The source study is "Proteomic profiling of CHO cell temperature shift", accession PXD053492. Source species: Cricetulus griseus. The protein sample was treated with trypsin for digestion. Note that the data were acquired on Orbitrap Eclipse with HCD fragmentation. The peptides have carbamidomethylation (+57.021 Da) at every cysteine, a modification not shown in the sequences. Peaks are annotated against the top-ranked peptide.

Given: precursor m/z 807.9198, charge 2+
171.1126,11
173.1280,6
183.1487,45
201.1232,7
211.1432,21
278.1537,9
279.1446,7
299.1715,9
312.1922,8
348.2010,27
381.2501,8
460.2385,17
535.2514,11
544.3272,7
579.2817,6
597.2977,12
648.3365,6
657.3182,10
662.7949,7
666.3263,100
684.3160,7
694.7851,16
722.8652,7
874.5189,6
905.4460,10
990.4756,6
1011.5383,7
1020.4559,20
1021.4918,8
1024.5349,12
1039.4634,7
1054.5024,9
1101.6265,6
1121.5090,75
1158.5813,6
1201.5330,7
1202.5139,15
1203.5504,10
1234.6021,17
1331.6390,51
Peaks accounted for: y(11)^2 = 666.3263, y(9) = 1121.5090, y(11) = 1331.6390, internal-LP-CO = 183.1487, internal-LP = 211.1432, y(8) = 1020.4559, y(10) = 1234.6021, y(4) = 535.2514, b(2) = 171.1126, y(7) = 905.4460, y(11)-H2O^2 = 657.3182, y(2) = 278.1537, b(4) = 381.2501, internal-PIT = 312.1922, y(12)^2 = 722.8652, internal-PITDEQ = 684.3160, y(5) = 648.3365
Potential peptides:
#1 LGLPITDEQIQEMK	near certain
PTMs: none; Elemental formula: C70H119N17O24S; Monoisotopic mass: 1613.8335 Da; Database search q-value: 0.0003; Precursor neutral mass: 1613.825 Da; Specificity: one end was not made by the enzyme; Stretches of unproven order: L1-G2, E8-Q9, Q11-E12, M13-K14